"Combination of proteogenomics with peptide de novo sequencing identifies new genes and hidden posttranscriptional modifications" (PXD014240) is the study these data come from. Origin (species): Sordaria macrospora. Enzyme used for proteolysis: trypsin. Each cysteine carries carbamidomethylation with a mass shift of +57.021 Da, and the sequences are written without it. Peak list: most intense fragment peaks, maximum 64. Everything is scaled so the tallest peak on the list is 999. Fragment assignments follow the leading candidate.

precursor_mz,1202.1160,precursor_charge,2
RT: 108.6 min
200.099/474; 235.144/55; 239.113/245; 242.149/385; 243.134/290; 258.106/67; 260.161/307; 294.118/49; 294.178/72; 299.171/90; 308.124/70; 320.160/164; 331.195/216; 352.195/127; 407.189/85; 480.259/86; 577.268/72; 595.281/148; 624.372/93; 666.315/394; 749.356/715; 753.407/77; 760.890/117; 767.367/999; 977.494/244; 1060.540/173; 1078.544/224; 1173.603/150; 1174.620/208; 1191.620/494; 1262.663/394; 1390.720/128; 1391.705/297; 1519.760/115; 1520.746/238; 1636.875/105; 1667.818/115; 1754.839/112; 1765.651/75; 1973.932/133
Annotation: 260.161 is y2; 331.195 is y3; 1636.875 is y15; 239.113 is b2; 352.195 is b3; 480.259 is b4; 595.281 is b5; 666.315 is b6; 767.367 is b7; 977.494 is b9; 1078.544 is b10; 1191.620 is b11; 1262.663 is b12; 1390.720 is b13; 1519.760 is b14; 1973.932 is b18; 242.149 is y2-18; 243.134 is y2-17; 577.268 is b5-18; 749.356 is b7-18; 1060.540 is b10-18; 1173.603 is b11-18; 1174.620 is b11-17; 258.106 is QE internal; 299.171 is VAQ internal; 308.124 is SGY internal; 320.160 is GYV internal; 407.189 is SGYV internal
Leading candidate: THLQDATPLTLAQEFSGYVAQL (0.99)
Mass error: +2.4 ppm
Share of listed intensity explained: 79%
Backbone bonds with an ion: 15 of 21
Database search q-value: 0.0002
Species: Sordaria macrospora
Neutral mass: 2402.217 Da
Specificity: one end was not made by the enzyme
Order not fixed by the main ion series: T1-H2, P8-L9, F15-Y18, Q21-L22